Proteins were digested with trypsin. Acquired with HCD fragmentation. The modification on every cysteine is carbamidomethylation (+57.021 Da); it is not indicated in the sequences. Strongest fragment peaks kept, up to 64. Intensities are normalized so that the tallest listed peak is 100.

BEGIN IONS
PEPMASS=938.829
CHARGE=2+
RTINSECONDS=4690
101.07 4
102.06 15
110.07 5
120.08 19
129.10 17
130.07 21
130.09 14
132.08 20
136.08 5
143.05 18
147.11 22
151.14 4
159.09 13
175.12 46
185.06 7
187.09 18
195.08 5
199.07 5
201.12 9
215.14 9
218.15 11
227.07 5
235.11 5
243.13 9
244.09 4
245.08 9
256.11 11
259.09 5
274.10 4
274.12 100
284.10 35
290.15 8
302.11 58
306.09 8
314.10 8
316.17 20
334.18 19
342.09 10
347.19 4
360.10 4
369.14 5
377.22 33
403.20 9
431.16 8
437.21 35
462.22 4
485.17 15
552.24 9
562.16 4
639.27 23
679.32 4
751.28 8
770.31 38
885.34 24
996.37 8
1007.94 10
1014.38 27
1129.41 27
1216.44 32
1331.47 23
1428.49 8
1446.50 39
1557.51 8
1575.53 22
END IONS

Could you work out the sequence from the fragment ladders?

Since the precursor at m/z 938.829 has charge 2+, its neutral mass is 1875.643 Da.

y ions: C-terminus first, starting mass water plus a proton (19.018):
y1 175.12: +156.10 = R
y2 290.15: +115.03 = D
y3 437.21: +147.06 = F
y4 552.24: +115.03 = maybe D
y5 639.27: +87.03 = S
y6 770.31: +131.04 = M
y7 885.34: +115.03 = D
y8 1014.38: +129.04 = E
y9 1129.41: +115.03 = D
y10 1216.44: +87.03 = S
y11 1331.47: +115.03 = D
y12 1446.50: +115.03 = D
y13 1575.53: +129.03 = E
What is left from the last y ion to MH+: 301.12 = a gap (could be D + W, in either order)

For the b series, read from the N-terminus and start from a proton (1.007):
b2 302.11: +301.10 = a gap (could be D + W, in either order)
b3 431.16: +129.05 = E

From these steps alone: <301.10>EDDSDEDMS<115.03>FDR.

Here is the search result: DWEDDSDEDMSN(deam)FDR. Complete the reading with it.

Gap 301.10 -> DW (301.106)
Gap 115.03 -> N(deam) (115.027)
Whole peptide: calculated 1875.638 Da, measured 1875.643.

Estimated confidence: confident
Ions assigned: 274.12: a2 | 302.11: b2 | 175.12: y1 | 1446.50: y12 | 770.31: y6 | 437.21: y3 | 284.10: b2-H2O | 1216.44: y10 | 1014.38: y8 | 1129.41: y9 | 885.34: y7 | 639.27: y5 | 1331.47: y11 | 1575.53: y13 | 120.08: imm F | 102.06: imm E | 159.09: imm W | 342.09: internal-EDD-H2O | 245.08: internal-ED | 552.24: y4 | 431.16: b3 | 996.37: y8-H2O | 1557.51: y13-H2O | 1428.49: y12-H2O | 290.15: y2 | 227.07: internal-ED-H2O | 360.10: internal-EDD